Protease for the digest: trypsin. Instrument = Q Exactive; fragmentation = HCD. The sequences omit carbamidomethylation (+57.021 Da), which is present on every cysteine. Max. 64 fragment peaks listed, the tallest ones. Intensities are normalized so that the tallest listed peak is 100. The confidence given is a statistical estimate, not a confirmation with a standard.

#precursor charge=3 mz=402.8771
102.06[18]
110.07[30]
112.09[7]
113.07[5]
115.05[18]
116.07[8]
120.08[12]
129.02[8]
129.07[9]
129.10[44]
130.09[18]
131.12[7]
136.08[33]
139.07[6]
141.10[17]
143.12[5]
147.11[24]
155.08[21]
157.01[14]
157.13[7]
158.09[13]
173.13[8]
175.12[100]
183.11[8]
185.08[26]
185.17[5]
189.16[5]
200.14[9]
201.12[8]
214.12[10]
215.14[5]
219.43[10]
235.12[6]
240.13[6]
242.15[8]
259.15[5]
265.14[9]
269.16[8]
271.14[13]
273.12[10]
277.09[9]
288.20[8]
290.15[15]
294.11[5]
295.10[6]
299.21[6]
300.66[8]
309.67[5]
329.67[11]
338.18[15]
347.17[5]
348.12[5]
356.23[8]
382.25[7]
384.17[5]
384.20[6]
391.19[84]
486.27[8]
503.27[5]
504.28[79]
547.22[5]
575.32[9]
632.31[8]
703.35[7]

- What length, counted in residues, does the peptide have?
  Number of residues: 9.

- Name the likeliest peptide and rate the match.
  - LK[GG]M[Oxidation]EALTDR, probability 99%

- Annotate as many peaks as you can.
  102.06 [E immonium], 112.09 [R-NH3 immonium], 158.09 [y1-NH3], 175.12 [y1], 273.12 [y2-NH3], 290.15 [y2], 348.12 [int. M[Oxidation]EA], 356.23 [b2], 391.19 [y3], 486.27 [y4-H2O], 503.27 [b3], 504.28 [y4], 575.32 [y5], 632.31 [b4], 703.35 [b5]

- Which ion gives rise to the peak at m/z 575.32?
  The signal at m/z 575.32 corresponds to y5, namely the last 5 residues (ALTDR), charge 1+.

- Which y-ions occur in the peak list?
  y1, y2, y3, y4 and y5.

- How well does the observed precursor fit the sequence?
  Calculated m/z: 402.8764; error: +1.7 ppm.

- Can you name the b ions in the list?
  b2, b3, b4 and b5.